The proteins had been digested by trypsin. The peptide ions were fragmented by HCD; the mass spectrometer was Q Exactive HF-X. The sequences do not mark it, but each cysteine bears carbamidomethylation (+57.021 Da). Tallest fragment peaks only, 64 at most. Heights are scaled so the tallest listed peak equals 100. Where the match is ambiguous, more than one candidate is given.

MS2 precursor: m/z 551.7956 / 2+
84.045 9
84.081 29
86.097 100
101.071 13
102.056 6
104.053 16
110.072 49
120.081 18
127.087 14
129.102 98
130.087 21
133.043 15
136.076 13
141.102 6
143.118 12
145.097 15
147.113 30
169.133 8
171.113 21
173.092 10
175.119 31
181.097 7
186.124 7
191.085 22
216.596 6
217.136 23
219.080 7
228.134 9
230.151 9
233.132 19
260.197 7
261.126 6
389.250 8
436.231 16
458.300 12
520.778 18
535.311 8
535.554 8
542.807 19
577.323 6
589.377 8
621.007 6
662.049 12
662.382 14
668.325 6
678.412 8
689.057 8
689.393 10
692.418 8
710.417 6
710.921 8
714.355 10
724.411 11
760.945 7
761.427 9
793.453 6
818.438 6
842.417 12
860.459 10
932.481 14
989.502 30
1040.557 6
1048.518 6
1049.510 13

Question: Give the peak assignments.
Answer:
  86.10 immonium L/I
  143.12 a2
  171.11 b2
  175.12 y1
  228.13 b3
  389.25 y3
  818.44 y8
  932.48 y10
  989.50 y11

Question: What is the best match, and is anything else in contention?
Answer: IGGGGGDSILTR
How sure: almost certain
Competing matches: none in contention